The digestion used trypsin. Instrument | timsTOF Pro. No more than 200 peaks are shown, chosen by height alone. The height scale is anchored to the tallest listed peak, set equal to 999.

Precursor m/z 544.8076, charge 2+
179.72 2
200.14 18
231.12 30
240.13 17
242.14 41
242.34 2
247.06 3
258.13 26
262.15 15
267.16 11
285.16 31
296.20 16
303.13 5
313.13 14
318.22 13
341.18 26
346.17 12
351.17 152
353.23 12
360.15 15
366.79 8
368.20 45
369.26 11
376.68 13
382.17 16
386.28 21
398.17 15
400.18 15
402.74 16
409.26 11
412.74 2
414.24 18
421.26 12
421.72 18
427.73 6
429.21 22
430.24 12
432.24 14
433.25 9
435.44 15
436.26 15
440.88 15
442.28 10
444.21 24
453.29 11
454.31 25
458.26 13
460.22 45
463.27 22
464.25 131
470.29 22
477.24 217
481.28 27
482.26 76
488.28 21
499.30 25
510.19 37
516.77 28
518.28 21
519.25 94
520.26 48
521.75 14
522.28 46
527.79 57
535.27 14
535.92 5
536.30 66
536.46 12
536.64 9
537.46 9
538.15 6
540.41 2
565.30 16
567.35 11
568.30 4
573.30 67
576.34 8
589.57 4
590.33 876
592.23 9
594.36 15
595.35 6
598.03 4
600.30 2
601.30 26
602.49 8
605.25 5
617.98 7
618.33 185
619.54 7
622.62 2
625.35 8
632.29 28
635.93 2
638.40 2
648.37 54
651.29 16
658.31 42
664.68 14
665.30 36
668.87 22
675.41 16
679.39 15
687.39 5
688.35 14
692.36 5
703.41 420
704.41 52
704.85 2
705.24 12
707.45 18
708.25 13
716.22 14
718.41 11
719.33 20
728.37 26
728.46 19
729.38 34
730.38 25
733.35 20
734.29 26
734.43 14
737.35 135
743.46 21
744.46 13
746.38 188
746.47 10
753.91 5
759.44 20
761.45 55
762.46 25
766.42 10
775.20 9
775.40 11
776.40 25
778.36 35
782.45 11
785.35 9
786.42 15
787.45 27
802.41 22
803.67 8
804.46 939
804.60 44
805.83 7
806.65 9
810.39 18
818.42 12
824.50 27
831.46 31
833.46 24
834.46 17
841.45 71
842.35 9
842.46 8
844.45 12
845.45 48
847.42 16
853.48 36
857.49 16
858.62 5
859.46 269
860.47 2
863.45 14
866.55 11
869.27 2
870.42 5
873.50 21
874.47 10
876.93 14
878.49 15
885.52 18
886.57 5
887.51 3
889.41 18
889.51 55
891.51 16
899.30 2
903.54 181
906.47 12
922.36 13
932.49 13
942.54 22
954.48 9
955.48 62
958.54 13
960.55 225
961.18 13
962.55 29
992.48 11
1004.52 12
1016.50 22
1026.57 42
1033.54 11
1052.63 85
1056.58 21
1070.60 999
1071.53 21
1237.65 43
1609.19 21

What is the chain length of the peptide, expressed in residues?
10 amino acid residues.

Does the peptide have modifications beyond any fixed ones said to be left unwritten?
Modifications to report: none.

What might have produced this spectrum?
* QGVTIINTSR (prob. 0.99)

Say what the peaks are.
y2 (262.15), internal NTS (303.13), y3-NH3 (346.17), b4-H2O (368.20), y7++ (402.74), y4-NH3 (460.22), y4 (477.24), b5-H2O (481.28), b5-NH3 (482.26), parent-NH3++ (536.30), y5-NH3 (573.30), y5 (590.33), b6-H2O (594.36), b6-NH3 (595.35), y6 (703.41), y6 isotope (704.41), y7 (804.46), y8-H2O (885.52), y8 (903.54), y9-H2O (942.54), y9 (960.55)

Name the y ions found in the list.
y2, y4, y5, y6, y7, y8 and y9.

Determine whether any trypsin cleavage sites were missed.
No missed cleavages.

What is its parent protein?
2-hydroxyacid dehydrogenase (AM588_10002933, A0A0W8CQ54), residues 229 to 238 (other genes whose proteins hold it: 2).